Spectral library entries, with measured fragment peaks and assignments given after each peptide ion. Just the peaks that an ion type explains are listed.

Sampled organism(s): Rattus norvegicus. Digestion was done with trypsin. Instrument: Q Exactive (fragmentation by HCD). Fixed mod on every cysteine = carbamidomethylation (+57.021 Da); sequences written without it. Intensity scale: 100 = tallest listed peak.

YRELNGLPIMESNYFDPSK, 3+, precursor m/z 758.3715
    143.117: 7 = int GL-CO
    147.112: 24 = y1
    171.112: 11 = int GL
    183.149: 47 = int LP-CO
    185.092: 8 = int PS
    200.139: 7 = int LN-CO
    211.145: 30 = int LP
    213.088: 6 = int DP
    228.134: 8 = int LN
    233.097: 5 = int ME-CO
    234.145: 10 = y2
    261.090: 9 = int ME
    311.136: 23 = int YF
    331.197: 67 = y3
    342.183: 7 = int PIM
    446.223: 21 = y4
    471.225: 7 = int PIME
    472.254: 9 = b8 2+
    593.290: 16 = y5
    714.318: 5 = y12 2+
    733.362: 42 = b6
    756.356: 13 = y6
    846.448: 100 = b7
    870.401: 9 = y7
    925.485: 7 = b8-H2O
    957.431: 30 = y8
    1028.583: 13 = a9
    1056.584: 27 = b9
    1069.450: 5 = y9-NH3
    1086.472: 24 = y9
    1187.614: 9 = b10
    1217.503: 34 = y10
    1330.600: 6 = y11
    1427.662: 20 = y12
Confidence: near certain

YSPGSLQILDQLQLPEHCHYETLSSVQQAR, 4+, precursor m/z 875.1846
    155.081: 11 = int PG
    175.119: 14 = y1
    199.181: 15 = int IL-CO
    201.124: 6 = int SL
    214.154: 7 = int LQ-CO
    223.108: 55 = a2
    227.175: 14 = int IL
    229.119: 8 = int LD
    242.113: 16 = int SPG
    242.151: 16 = int LQ
    244.093: 17 = int DQ
    251.103: 26 = b2
    355.197: 8 = int PGSL
    357.176: 14 = int LDQ
    374.213: 11 = y3
    470.260: 9 = int QILD
    483.255: 30 = int PGSLQ
    485.238: 8 = int DQLQ
    502.275: 25 = y4
    596.342: 38 = int PGSLQI
    601.343: 16 = y5
    688.373: 36 = y6
    775.406: 74 = y7
    858.409: 7 = y14 2+
    888.488: 23 = y8
    922.463: 6 = y23 3+
    962.456: 7 = y16-H2O 2+
    971.448: 100 = y16 2+
    989.533: 47 = y9
    1027.990: 29 = y17 2+
    1083.000: 9 = y18-H2O 2+
    1083.212: 11 = y28 3+
    1092.018: 15 = y18 2+
    1118.581: 18 = y10
    1148.551: 12 = y19 2+
    1212.578: 7 = y20 2+
    1270.095: 11 = y21 2+
    1281.641: 21 = y11
    1326.641: 12 = y22 2+
    1383.201: 8 = y23 2+
Confidence: near certain

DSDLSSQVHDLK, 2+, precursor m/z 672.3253
    147.112: 26 = y1
    175.072: 23 = a2
    185.056: 33 = b2-H2O
    203.068: 20 = b2
    260.196: 33 = y2
    300.082: 62 = b3-H2O
    318.092: 100 = b3
    375.224: 24 = y3
    403.181: 19 = int SDLS
    512.282: 32 = y4
    826.438: 42 = y7
    913.466: 72 = y8
Confidence: near certain

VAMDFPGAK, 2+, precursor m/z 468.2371
    143.118: 69 = a2
    147.113: 27 = y1
    153.102: 3 = b2-H2O
    155.082: 13 = int PG
    171.113: 42 = b2
    175.090: 10 = int AM-CO
    200.141: 3 = y2-H2O
    201.124: 17 = y2-NH3
    203.086: 4 = int AM
    217.135: 5 = int FP-CO
    218.151: 9 = y2
    219.080: 4 = int MD-CO
    226.119: 11 = int PGA
    245.127: 4 = int FP
    247.075: 9 = int MD
    275.171: 11 = y3
    284.141: 7 = b3-H2O
    302.151: 5 = b3
    318.111: 6 = int AMD
    354.216: 5 = y4-H2O
    372.224: 100 = y4
    394.143: 3 = int MDF
    519.292: 42 = y5
    634.320: 35 = y6
    765.359: 55 = y7
    836.396: 38 = y8
Confidence: near certain